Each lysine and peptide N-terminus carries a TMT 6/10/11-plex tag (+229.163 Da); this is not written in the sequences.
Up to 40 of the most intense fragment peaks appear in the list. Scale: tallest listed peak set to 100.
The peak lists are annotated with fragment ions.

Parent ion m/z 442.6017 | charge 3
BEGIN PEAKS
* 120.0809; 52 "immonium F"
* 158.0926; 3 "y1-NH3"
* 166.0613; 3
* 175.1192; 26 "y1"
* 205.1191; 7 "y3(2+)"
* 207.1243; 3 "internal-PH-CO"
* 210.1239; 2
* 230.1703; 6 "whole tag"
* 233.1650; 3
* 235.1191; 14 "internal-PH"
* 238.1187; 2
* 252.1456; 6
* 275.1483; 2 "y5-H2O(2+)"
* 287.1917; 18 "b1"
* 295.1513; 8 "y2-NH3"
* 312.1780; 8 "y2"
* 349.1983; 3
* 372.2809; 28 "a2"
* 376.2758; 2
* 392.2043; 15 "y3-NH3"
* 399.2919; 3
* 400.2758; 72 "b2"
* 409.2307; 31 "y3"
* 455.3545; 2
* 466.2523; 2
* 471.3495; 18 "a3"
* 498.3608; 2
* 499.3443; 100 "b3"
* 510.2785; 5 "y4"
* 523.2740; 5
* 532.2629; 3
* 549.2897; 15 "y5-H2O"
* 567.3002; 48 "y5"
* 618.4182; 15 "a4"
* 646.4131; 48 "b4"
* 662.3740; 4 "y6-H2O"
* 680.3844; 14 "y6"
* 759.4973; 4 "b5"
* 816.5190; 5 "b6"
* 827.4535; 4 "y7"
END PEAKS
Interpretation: GIVFLGTPHR
Probability correct: 99%
Calculated monoisotopic mass: 1324.7818 Da
Precursor error: +1.1 ppm
Bonds covered: 9 of 9
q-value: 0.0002
Neutral mass: 1324.783 Da

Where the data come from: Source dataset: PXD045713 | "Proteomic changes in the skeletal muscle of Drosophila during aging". The analysed material came from Drosophila melanogaster. Thoraces (50 per sample) homogenised in 8 M urea, LysC/trypsin digestion, TMT 10-plex labelling, pooled, basic pH reverse-phase fractionation, acidic pH C18 nanoLC-MS/MS on Orbitrap Fusion, data-dependent HCD. The protease here was trypsin. MS instrument: Orbitrap Fusion | fragmentation: HCD.